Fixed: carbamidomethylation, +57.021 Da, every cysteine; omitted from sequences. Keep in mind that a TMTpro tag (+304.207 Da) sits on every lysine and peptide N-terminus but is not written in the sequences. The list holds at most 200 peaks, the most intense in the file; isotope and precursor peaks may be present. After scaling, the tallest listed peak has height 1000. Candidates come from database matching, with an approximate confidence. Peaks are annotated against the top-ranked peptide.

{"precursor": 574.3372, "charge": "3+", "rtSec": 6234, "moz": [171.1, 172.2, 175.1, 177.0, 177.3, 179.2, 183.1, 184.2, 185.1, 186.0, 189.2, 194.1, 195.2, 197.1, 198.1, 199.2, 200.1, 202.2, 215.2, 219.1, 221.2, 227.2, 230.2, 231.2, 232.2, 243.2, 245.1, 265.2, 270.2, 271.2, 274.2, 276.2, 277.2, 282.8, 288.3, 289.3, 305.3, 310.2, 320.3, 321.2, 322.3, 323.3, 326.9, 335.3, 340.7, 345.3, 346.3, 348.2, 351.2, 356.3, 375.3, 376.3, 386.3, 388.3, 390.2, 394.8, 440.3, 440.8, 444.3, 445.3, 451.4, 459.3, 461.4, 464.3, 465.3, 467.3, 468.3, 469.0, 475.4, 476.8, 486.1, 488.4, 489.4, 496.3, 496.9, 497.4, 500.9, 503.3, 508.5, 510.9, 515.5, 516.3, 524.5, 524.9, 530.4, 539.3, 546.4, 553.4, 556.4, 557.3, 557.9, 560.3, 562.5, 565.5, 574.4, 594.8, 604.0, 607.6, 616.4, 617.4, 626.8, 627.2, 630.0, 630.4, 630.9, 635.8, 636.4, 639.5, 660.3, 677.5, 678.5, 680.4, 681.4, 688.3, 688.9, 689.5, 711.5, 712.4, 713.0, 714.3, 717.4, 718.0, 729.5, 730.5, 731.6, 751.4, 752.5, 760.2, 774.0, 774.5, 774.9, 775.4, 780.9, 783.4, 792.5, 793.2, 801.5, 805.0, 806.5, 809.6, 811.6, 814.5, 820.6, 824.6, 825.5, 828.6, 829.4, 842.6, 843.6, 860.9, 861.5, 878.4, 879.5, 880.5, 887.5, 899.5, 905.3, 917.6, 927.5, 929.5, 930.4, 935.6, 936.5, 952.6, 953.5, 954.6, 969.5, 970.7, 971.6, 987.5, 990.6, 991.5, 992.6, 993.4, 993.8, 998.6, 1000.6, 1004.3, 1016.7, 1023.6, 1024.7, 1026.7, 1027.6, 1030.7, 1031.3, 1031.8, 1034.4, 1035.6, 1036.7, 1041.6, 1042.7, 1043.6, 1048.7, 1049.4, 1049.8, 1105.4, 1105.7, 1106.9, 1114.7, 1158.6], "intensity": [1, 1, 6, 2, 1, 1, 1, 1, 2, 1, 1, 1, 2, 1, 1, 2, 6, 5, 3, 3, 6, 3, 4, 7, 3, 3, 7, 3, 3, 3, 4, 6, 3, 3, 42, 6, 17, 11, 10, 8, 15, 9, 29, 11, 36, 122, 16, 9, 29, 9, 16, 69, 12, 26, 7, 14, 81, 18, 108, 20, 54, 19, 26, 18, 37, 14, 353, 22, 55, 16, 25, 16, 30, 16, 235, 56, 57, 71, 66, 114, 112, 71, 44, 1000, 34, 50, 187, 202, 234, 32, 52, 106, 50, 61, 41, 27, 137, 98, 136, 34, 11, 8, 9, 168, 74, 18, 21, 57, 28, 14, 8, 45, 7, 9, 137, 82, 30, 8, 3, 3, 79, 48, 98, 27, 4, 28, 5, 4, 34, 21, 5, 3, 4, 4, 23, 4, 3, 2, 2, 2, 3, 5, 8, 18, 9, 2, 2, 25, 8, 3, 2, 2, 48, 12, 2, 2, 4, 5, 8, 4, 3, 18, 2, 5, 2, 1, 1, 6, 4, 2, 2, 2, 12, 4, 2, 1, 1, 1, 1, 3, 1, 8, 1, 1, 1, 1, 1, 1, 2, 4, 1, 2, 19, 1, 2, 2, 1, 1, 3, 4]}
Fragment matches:
- y2, 288.3
- y3, 345.3
- y4, 444.3
- y5, 515.5
- y6, 616.4
- y7, 729.5
- y8, 842.6
- y9^2, 486.1
- b3, 680.4
- b4, 751.4
- b5, 879.5
- b5^2, 440.3
- b6^2, 496.9
- b7^2, 553.4
- b8^2, 604.0
- b9^2, 639.5
- b10^2, 688.9
- b11^2, 717.4
- b12^2, 774.0
- y7-H2O, 711.5
- b9-H2O^2, 630.4
- a2, 539.3
- y4 iso1, 445.3
- y6 iso1, 617.4
- b3 iso1, 681.4
- y7-H2O iso1, 712.4
- y7 iso1, 730.5
- b4 iso1, 752.5
- y8 iso1, 843.6
- b5 iso1, 880.5
Proposed peptide: M[Oxidation]DIAQLLTAVGLR (confidence 0.90)
Formula: C69[13C]7H134N18[15N]2O22S
Matched intensity: 34%
Backbone bonds with an ion: 10 of 12
Taxon: Streptomyces formicae
Precursor neutral mass: 1719.990 Da
Order not fixed by the main ion series: M1-I3

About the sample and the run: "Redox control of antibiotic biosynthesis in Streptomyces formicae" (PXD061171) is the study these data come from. This sample is of Streptomyces formicae origin. Proteolysis was carried out with trypsin. Fragment spectra were generated by CID and measured on Orbitrap Eclipse. Fragment tolerance: 0.5 m/z.